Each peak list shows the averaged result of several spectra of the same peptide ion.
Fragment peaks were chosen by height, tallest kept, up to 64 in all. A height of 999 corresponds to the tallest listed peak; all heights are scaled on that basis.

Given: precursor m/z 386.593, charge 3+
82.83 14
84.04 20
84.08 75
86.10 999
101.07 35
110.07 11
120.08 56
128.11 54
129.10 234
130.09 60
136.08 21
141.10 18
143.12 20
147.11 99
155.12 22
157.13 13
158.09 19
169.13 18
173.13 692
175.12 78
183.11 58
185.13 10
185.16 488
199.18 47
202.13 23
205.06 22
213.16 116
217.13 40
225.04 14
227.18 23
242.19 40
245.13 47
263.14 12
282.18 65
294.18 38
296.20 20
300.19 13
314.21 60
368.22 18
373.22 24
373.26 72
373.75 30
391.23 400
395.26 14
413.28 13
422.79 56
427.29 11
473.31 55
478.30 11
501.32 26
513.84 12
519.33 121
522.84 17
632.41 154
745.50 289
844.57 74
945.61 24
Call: LVTVIIKPFK, secure
Calculated mass: 1156.7584 Da
Matched intensity: 74%
Backbone bonds with an ion: 9 of 9
Protein: Nitrogen regulatory protein GlnK (glnK, P0AC55)
Location: 3-12
Organism: Escherichia coli
Ion assignments:
- 84.08: imm. K-NH3
- 86.10: imm. L/I
- 120.08: imm. F
- 129.10: y1-H2O
- 130.09: y1-NH3
- 147.11: y1
- 185.16: a2
- 199.18: internal II-CO
- 213.16: b2
- 217.13: internal PF-CO
- 227.18: internal II
- 242.19: internal IK
- 245.13: internal PF
- 282.18: internal VTV-H2O
- 294.18: y2
- 296.20: b3-H2O
- 300.19: internal VTV
- 314.21: b3
- 391.23: y3
- 395.26: b4-H2O
- 413.28: b4
- 422.79: y7++
- 427.29: internal TVII
- 473.31: y8++
- 501.32: y4-H2O
- 513.84: y9-H2O++
- 519.33: y4
- 522.84: y9++
- 632.41: y5
- 745.50: y6
- 844.57: y7
- 945.61: y8

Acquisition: organism=Escherichia coli. The data were collected using HCD fragmentation.